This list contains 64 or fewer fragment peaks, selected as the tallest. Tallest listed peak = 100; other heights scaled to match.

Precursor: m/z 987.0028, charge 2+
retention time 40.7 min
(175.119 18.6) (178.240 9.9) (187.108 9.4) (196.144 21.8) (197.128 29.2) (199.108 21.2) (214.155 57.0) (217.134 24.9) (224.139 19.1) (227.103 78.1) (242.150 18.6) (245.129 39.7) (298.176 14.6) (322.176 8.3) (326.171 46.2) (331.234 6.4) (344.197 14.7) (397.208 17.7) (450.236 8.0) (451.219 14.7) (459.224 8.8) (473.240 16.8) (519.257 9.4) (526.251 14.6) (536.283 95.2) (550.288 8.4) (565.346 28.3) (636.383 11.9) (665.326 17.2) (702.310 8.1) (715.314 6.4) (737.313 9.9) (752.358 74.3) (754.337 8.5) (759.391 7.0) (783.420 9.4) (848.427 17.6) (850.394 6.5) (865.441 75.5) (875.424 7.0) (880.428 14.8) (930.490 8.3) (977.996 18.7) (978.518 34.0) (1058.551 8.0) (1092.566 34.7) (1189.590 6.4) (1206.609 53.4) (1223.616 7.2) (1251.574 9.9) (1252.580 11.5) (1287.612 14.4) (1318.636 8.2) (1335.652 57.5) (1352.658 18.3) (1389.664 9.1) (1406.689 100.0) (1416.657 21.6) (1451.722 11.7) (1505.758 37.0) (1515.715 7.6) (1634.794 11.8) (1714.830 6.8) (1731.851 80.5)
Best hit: QLPEVAENNIISEPTYR (prob. 0.99)
PTMs: none
Calculated monoisotopic mass: 1971.9902 Da
Precursor mass error: +0.4 ppm
Explained intensity: 70%
Bond coverage: 13 of 16
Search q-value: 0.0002
Fragment annotation: 175.119 [y1], 199.108 [int PT], 214.155 [a2], 224.139 [b2-H2O], 227.103 [int PE], 242.150 [b2], 322.176 [b3-NH3], 326.171 [int PEV], 397.208 [int PEVA], 450.236 [b4-H2O], 451.219 [b4-NH3], 519.257 [y4-NH3], 526.251 [int PEVAE], 536.283 [y4], 550.288 [b5-NH3], 665.326 [y5], 752.358 [y6], 865.441 [y7], 977.996 [parent-H2O^2], 978.518 [y8], 1092.566 [y9], 1189.590 [y10-NH3], 1206.609 [y10], 1318.636 [y11-NH3], 1335.652 [y11], 1389.664 [y12-NH3], 1406.689 [y12], 1505.758 [y13], 1634.794 [y14], 1714.830 [y15-NH3], 1731.851 [y15]
Probably co-isolated: DVPFVENDQFM(ox)APHIAK/2 at m/z 987.48, with 331.234 [y3], 459.224 [b4], 565.346 [y5], 636.383 [y6], 783.420 [y7], 930.490 [y8], 1058.551 [y9], 1287.612 [y11], 1416.657 [y12], 1515.715 [y13]

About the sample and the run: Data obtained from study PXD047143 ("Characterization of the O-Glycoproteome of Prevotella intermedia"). Taxon: Prevotella intermedia ATCC 25611 = DSM 20706. Conditions of this sample: strain: ATCC 25611. Protease: trypsin. Which instrument and fragmentation? Orbitrap Fusion Lumos and HCD.